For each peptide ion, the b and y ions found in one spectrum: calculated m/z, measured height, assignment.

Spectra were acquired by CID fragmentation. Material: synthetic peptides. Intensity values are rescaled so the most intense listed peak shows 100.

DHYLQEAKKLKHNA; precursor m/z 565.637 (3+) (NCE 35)
171.082 1 y3++
204.098 2 y2
235.130 5 y4++
253.093 21 b2
265.124 1 b4++
329.153 1 b5++
341.157 13 y3
355.719 4 y6++
416.156 10 b3
419.767 4 y7++
429.193 2 b7++
455.285 24 y8++
469.252 5 y4
493.241 4 b8++
519.806 4 y9++
529.241 17 b4
557.288 14 b9++
582.336 6 y5
583.836 3 y10++
613.830 6 b10++
640.378 32 y11++
657.299 3 b5
677.878 17 b11++
710.431 13 y6
721.909 100 y12++
746.407 4 b12++
786.342 9 b6
790.439 5 y13++
803.428 7 b13++
838.526 2 y7
857.379 4 b7
909.563 1 y8
985.474 1 b8
1038.605 1 y9
1113.569 1 b9
1166.664 1 y10
1226.653 1 b10
1354.748 1 b11

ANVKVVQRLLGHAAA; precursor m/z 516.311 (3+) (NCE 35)
161.092 2 y2
185.098 1 y4++
186.087 5 b2
207.129 1 b4++
232.129 2 y3
270.150 1 y6++
285.156 3 b3
306.197 1 b6++
369.188 2 y4
370.227 1 b7++
413.251 1 b4
426.210 4 y5
448.277 4 b8++
468.772 3 y9++
504.819 9 b9++
512.319 1 b5
539.294 3 y6
561.361 3 b10++
567.841 16 y11++
589.872 5 b11++
611.388 2 b6
631.888 27 y12++
652.378 3 y7
658.401 100 b12++
681.422 10 y13++
693.920 38 b13++
729.439 12 b14++
738.444 3 y14++
739.446 1 b7
808.479 1 y8
895.547 1 b8
936.537 1 y9
1008.631 1 b9
1035.606 1 y10
1121.715 1 b10
1178.737 1 b11

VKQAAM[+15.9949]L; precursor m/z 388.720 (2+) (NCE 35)
132.102 24 y1
214.137 1 b4++
228.171 36 b2
249.655 1 b5++
279.137 44 y2
323.173 100 b6++
339.186 3 y6++
350.174 52 y3
356.229 64 b3
421.212 9 y4
427.266 45 b4
498.303 38 b5
549.270 54 y5
645.339 83 b6
677.365 17 y6

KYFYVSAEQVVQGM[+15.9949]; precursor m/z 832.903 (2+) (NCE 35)
292.166 3 b2
351.133 27 y3
430.221 2 b7++
439.234 7 b3
450.202 32 y4
549.270 11 y5
558.772 2 b9++
602.297 16 b4
608.306 4 b10++
657.840 4 b11++
677.329 21 y6
701.366 100 b5
721.869 8 b12++
750.380 32 b13++
788.398 28 b6
806.371 23 y7
859.435 25 b7
877.408 13 y8
964.440 70 y9
988.477 39 b8
1063.509 21 y10
1116.536 28 b9
1215.604 59 b10
1226.572 16 y11
1314.673 86 b11
1373.641 5 y12
1442.731 42 b12
1499.753 13 b13
1536.704 1 y13

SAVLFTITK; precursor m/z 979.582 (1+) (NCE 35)
361.245 28 y3
371.229 41 b4
462.292 100 y4
518.297 46 b5
609.361 98 y5
619.345 60 b6
722.445 95 y6
732.429 23 b7
821.513 35 y7
833.477 29 b8
892.550 3 y8

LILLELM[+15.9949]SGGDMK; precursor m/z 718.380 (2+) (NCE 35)
227.175 16 b2
278.153 11 y2
340.259 30 b3
371.149 1 y7++
393.180 10 y3
450.202 10 y4
453.344 12 b4
492.212 2 y9++
507.223 18 y5
548.754 5 y10++
582.386 29 b5
594.255 49 y6
605.296 82 y11++
661.838 8 y12++
695.470 27 b6
741.291 46 y7
842.506 31 b7
854.375 68 y8
929.538 13 b8
983.417 100 y9
986.559 10 b9
1043.581 13 b10
1096.501 66 y10
1158.608 24 b11
1209.585 58 y11
1289.648 18 b12
1322.669 1 y12

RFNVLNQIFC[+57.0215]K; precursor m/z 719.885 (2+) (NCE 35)
304.177 1 b2
307.143 44 y2
315.690 2 b5++
348.181 1 y5++
372.711 1 b6++
405.202 1 y6++
418.220 6 b3
436.741 7 b7++
454.212 53 y3
493.283 7 b8++
511.279 1 y8++
517.288 17 b4
567.296 20 y4
568.300 5 y9++
630.372 39 b5
695.354 10 y5
744.415 19 b6
809.397 18 y6
872.474 51 b7
922.482 12 y7
985.558 100 b8
1021.550 3 y8
1132.626 91 b9
1135.593 3 y9
1282.661 4 y10
1292.657 22 b10